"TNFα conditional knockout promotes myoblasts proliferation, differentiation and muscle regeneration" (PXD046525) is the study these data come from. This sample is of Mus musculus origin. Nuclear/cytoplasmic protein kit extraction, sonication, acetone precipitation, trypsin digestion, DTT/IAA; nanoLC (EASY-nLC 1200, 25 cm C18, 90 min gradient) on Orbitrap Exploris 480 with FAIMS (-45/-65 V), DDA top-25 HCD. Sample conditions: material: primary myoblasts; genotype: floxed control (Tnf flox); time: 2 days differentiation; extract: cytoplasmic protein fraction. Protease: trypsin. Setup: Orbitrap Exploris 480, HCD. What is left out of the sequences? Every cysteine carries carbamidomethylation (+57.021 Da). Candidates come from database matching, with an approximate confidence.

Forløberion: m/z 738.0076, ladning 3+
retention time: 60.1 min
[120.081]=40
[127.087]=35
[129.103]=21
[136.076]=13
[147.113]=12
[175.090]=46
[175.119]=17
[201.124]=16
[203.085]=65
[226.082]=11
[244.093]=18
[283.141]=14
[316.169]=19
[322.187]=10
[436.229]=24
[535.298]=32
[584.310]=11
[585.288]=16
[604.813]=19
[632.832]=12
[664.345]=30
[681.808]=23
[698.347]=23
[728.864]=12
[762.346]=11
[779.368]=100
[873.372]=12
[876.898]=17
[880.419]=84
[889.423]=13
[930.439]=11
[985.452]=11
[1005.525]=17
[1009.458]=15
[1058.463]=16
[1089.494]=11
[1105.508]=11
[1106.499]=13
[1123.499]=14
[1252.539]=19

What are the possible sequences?
AMLSGPGQFAENETN[+0.9840]EVNFR
How sure: high
Could also be: none

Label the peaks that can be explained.
120.081 (immonium F) | 175.090 (a2) | 175.119 (y1) | 201.124 (int LS) | 203.085 (b2) | 226.082 (int EN-18) | 244.093 (int EN) | 283.141 (int PGQ) | 316.169 (b3) | 322.187 (y2) | 436.229 (y3) | 535.298 (y4) | 664.345 (y5) | 762.346 (y6-17) | 779.368 (y6) | 876.898 (y15(2+)) | 880.419 (y7) | 889.423 (b9) | 1009.458 (y8) | 1089.494 (b11) | 1106.499 (prec(2+)) | 1123.499 (y9) | 1252.539 (y10)